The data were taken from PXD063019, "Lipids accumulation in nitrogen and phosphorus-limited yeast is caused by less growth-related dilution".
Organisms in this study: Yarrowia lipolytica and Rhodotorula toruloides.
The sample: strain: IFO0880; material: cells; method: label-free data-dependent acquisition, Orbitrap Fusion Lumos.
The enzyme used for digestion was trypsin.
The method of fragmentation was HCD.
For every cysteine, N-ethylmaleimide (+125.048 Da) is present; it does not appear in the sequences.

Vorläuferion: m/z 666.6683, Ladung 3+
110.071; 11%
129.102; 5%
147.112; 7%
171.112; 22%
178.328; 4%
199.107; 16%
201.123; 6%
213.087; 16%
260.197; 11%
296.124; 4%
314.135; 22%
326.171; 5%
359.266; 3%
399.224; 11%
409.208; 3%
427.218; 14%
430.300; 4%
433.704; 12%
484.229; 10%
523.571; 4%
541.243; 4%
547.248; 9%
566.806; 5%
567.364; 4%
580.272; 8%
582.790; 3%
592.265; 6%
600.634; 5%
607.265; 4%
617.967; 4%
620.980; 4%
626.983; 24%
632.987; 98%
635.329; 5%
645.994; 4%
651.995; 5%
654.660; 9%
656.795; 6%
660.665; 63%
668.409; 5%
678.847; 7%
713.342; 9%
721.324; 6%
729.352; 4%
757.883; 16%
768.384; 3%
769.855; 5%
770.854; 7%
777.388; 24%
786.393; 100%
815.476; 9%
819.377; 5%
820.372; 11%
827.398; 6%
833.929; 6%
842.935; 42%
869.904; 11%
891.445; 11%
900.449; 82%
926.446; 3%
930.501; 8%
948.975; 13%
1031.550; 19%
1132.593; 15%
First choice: TPDLGGTSHTTDFTHAVIK - near certain
PTMs: none
Elemental formula: C87H136N24O30
Calculated mass: 1996.9854 Da
Bond coverage: 17 of 18
Neutral mass: 1996.983 Da
Residues whose order the peaks leave open: G6-T7
Interpreted peaks: y1+ at 147.112 | y2+ at 260.197 | y3+ at 359.266 | y4+ at 430.300 | y5+ at 567.364 | y6+ at 668.409 | y7+ at 815.476 | y8+ at 930.501 | y9+ at 1031.550 | y10+ at 1132.593 | y10++ at 566.806 | y11++ at 635.329 | y12++ at 678.847 | y14++ at 757.883 | y15++ at 786.393 | y16++ at 842.935 | y17++ at 900.449 | y17+++ at 600.634 | y18++ at 948.975 | y18+++ at 632.987 | b2+ at 199.107 | b3+ at 314.135 | b4+ at 427.218 | b9++ at 433.704 | b10++ at 484.229 | b12++ at 592.265 | b16++ at 820.372 | b17++ at 869.904 | b18++ at 926.446 | y1-H2O+ at 129.102 | y15-H2O++ at 777.388 | y16-H2O++ at 833.929 | y17-H2O++ at 891.445 | b3-H2O+ at 296.124 | b4-H2O+ at 409.208 | b13-H2O++ at 656.795 | a2+ at 171.112 | a4+ at 399.224 | prec-H2O+++ at 660.665 | internal PD at 213.087 | internal PDL at 326.171 | imm H at 110.071